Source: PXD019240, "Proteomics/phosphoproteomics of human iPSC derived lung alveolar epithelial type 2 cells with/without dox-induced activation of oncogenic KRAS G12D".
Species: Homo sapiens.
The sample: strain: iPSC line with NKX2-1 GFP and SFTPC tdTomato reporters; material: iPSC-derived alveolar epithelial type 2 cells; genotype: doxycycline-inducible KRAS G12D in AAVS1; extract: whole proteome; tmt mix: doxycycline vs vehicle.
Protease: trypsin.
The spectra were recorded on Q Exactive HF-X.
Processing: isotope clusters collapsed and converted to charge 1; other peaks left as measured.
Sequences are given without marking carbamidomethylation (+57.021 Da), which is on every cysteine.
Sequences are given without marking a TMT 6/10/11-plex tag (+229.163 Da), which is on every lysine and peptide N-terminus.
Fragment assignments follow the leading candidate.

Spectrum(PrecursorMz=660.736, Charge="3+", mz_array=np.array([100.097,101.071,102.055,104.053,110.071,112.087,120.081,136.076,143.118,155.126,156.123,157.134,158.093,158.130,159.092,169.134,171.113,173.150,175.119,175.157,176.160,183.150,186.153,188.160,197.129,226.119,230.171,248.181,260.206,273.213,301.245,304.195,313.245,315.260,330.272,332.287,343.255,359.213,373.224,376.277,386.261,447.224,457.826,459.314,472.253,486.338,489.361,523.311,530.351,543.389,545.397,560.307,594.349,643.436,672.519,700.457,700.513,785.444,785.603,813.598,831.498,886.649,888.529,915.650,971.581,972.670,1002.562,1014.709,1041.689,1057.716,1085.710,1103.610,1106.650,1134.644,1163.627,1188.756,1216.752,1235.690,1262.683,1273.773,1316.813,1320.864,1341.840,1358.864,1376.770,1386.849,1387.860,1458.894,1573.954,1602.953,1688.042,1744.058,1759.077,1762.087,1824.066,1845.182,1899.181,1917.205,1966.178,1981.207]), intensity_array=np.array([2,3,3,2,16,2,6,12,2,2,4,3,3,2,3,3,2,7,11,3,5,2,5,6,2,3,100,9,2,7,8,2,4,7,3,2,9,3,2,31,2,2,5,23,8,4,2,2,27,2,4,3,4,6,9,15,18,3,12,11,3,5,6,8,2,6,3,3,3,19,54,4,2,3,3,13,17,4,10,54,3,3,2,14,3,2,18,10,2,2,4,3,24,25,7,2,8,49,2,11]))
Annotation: y(1) 376.277; y(2) 523.311; y(3) 594.349; b(1) 343.255; b(2) 700.513; b(3) 813.598; b(4)(2+) 457.826; b(5)(2+) 486.338; b(6) 1085.710; b(7) 1216.752; b(8) 1273.773; b(9) 1386.849; y(2)-CH4SO 459.314; y(3)-CH4SO 530.351; y(4)-CH4SO 643.436; y(5)-CH4SO 700.457; y(6)-CH4SO 831.498; y(8)-CH4SO 1002.562; y(9)-CH4SO 1103.610; y(10)-H2O 1262.683; y(11)-CH4SO 1573.954; a(1) 315.260; a(2) 672.519; a(3) 785.603; a(6) 1057.716; a(7) 1188.756; a(9) 1358.864; imm(M) 104.053; whole tag 230.171
Proposed peptides:
#1 LKITGNMGLAM[Oxidation]K (firm)
Mods: oxidation on M11; Chemical formula: C79[13C]12H161N18[15N]3O22S2; Protein match: Sterol carrier protein 2 (SCP2, P22307); Observed mass: 1979.186 Da; Order taken from the database: none